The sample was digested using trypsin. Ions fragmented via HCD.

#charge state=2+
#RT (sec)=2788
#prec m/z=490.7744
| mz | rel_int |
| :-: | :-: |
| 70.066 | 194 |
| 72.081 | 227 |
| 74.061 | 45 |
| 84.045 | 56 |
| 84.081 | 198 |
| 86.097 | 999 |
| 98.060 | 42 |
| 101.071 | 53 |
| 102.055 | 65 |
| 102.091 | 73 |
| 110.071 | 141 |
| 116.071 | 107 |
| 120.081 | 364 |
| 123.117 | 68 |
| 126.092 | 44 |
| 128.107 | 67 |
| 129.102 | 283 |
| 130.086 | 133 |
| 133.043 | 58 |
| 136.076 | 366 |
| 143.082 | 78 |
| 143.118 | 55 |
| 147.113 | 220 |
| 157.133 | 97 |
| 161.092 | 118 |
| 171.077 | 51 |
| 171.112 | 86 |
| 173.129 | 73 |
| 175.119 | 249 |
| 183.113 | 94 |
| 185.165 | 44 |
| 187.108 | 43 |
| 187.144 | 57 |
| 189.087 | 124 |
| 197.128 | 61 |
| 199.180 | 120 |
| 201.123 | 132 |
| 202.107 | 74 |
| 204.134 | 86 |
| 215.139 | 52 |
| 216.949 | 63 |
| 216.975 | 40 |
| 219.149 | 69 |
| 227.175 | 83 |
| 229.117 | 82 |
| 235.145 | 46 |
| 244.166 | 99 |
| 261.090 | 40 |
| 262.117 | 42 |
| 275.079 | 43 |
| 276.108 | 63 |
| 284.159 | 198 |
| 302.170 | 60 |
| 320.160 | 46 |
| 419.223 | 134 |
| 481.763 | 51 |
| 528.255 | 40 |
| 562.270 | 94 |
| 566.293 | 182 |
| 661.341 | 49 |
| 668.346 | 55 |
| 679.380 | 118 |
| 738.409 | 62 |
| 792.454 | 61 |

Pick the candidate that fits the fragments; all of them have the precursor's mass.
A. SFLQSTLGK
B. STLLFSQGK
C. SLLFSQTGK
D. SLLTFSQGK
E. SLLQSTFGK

The answer is STLLFSQGK, option B. Tally of matched b and y ions: 2 for A, 8 for B, 3 for C, 5 for D and 3 for E.

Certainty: secure, 99%
Assignments:
imm. T 74.061
imm. Q-17 84.045
imm. K-17 84.081
imm. L/I 86.097
imm. Q 101.071
imm. F 120.081
y1-18 129.102
y1-17 130.086
y1 147.113
a2 161.092
b2-18 171.077
y2-17 187.108
TL-28 internal 187.144
b2 189.087
TL-18 internal 197.128
LL-28 internal 199.180
y2 204.134
TL internal 215.139
LL internal 227.175
b3-18 284.159
b3 302.170
y4 419.223
precursor-18^2+ 481.763
y5 566.293
y6 679.380
y7 792.454